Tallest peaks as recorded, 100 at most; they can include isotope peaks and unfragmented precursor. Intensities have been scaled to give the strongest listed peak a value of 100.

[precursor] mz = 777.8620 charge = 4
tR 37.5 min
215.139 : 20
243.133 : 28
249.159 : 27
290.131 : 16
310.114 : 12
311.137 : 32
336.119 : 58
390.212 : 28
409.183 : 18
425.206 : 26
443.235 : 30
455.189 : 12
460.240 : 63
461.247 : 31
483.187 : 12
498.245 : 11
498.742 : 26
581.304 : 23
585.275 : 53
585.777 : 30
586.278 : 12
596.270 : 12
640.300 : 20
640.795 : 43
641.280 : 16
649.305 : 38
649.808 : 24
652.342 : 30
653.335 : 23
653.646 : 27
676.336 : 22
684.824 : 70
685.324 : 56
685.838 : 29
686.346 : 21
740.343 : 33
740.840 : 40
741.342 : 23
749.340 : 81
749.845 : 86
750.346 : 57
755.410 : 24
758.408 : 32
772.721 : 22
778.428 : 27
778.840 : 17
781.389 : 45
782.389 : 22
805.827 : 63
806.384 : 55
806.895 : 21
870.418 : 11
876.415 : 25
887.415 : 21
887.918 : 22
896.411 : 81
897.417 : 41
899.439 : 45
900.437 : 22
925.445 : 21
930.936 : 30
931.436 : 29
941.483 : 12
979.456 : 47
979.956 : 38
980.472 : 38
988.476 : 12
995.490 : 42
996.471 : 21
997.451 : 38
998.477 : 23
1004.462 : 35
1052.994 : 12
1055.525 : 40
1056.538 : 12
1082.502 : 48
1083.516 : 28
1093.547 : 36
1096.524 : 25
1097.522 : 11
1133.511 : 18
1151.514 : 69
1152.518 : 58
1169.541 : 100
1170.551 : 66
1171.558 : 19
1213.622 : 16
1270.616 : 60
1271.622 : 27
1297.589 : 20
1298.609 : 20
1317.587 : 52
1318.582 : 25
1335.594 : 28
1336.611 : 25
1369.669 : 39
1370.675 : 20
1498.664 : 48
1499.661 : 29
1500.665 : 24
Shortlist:
#1 GDYFLVGHDFPSYIEAQSSVDEAYKDR (high, 99%)
Molecular formula: C140H198N34O47 | Theoretical neutral mass: 3107.4149 Da | Error: +1.3 ppm | Explained intensity: 62% | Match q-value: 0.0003 | Order not shown by the fragments: G1-Y3, V6-D9, Y24-R27
Peaks accounted for:
- y4, 581.304
- y5, 652.342
- y6, 781.389
- y7, 896.411
- y8, 995.490
- y8^2+, 498.245
- y9, 1082.502
- y10, 1169.541
- y10^2+, 585.275
- y11, 1297.589
- y11^2+, 649.305
- y12^2+, 684.824
- y13^2+, 749.340
- y15^2+, 887.415
- y16^2+, 930.936
- y17^2+, 979.456
- y18^2+, 1052.994
- b3, 336.119
- b4, 483.187
- b5, 596.270
- b9, 1004.462
- b10, 1151.514
- b12, 1335.594
- b13, 1498.664
- b13^2+, 749.845
- b14^2+, 806.384
- y11-18^2+, 640.300
- y11-17^2+, 640.795
- y13-18^2+, 740.343
- b10-18, 1133.511
- b12-18, 1317.587
- b13-18^2+, 740.840
- int. IE-28, 215.139
- int. IE, 243.133
- int. GHD, 310.114
- int. YF, 311.137
- int. VGHD, 409.183
- y10^2+ iso1, 585.777
- y10^2+ iso2, 586.278
- y11^2+ iso1, 649.808
- y12^2+ iso1, 685.324
- b13-18^2+ iso1, 741.342
- b13^2+ iso1, 750.346
- y6 iso1, 782.389
- y15^2+ iso1, 887.918
- y7 iso1, 897.417
- y16^2+ iso1, 931.436
- y17^2+ iso1, 979.956
- b10 iso1, 1152.518
- y10 iso1, 1170.551
- y10 iso2, 1171.558
- b12-18 iso1, 1318.582
- b13 iso1, 1499.661
- b13 iso2, 1500.665
Likely also present: AIVGGTGVFQYAWGK/2 at m/z 777.41, with y3 390.212, y7 899.439, y9 1055.525, y12 1270.616

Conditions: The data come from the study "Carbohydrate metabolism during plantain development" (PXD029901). Sample from Musa AAB Group. Fruit pulp proteomes of two plantain banana cultivars were followed from bunch emergence to maturity to study starch and sugar synthesis and breakdown. Five plants per cultivar were sampled repeatedly, one fruit per plant, at successive weeks after bunch emergence (6 to 12 weeks analysed by proteomics), combined with metabolite quantification and flux modelling. The sample: material: fruit pulp; extract: phenol extraction, ammonium acetate precipitation, tryptic digest. The proteins underwent trypsin digestion. The mass spectrometer was Q Exactive.